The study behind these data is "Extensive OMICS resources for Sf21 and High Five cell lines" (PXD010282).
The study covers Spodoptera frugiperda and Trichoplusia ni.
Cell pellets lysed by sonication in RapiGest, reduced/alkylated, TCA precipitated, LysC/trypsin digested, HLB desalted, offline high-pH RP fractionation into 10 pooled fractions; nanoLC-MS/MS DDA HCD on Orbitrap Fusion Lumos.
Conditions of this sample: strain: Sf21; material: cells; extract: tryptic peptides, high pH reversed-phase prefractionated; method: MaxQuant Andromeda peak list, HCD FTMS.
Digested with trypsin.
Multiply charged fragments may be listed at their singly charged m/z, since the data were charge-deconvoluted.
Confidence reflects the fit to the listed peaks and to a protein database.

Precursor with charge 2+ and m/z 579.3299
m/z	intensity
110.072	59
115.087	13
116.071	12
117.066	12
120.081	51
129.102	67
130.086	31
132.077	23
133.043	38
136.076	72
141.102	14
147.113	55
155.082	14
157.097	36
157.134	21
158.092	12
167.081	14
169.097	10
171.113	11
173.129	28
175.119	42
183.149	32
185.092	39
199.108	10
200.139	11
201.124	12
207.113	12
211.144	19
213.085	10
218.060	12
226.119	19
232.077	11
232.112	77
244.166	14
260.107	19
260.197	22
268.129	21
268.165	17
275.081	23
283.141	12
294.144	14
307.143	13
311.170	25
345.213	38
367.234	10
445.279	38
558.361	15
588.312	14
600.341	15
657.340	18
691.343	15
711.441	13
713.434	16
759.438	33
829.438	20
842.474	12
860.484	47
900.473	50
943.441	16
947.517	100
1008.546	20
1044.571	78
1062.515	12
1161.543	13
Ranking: {"IPSTSNLGQLK": "99%"}
Modified residues: none | Precursor error: +0.1 ppm | Intensity explained: 33% | Backbone bonds with an ion: 8 of 10 | Precursor neutral mass: 1156.645 Da
Identified fragments:
110.072	59	n/a
115.087	13	n/a
116.071	12	n/a
117.066	12	n/a
120.081	51	n/a
129.102	67	y1-18
130.086	31	y1-17
132.077	23	n/a
133.043	38	n/a
136.076	72	n/a
141.102	14	n/a
147.113	55	y1
155.082	14	n/a
157.097	36	n/a
157.134	21	n/a
158.092	12	n/a
167.081	14	n/a
169.097	10	n/a
171.113	11	n/a
173.129	28	n/a
175.119	42	n/a
183.149	32	a2
185.092	39	n/a
199.108	10	n/a
200.139	11	n/a
201.124	12	n/a
207.113	12	n/a
211.144	19	b2
213.085	10	n/a
218.060	12	n/a
226.119	19	n/a
232.077	11	n/a
232.112	77	n/a
244.166	14	n/a
260.107	19	n/a
260.197	22	y2
268.129	21	n/a
268.165	17	n/a
275.081	23	n/a
283.141	12	n/a
294.144	14	n/a
307.143	13	n/a
311.170	25	n/a
345.213	38	n/a
367.234	10	n/a
445.279	38	y4
558.361	15	y5
588.312	14	n/a
600.341	15	n/a
657.340	18	n/a
691.343	15	n/a
711.441	13	n/a
713.434	16	n/a
759.438	33	y7
829.438	20	n/a
842.474	12	y8-18
860.484	47	y8
900.473	50	n/a
943.441	16	n/a
947.517	100	y9
1008.546	20	n/a
1044.571	78	y10
1062.515	12	n/a
1161.543	13	n/a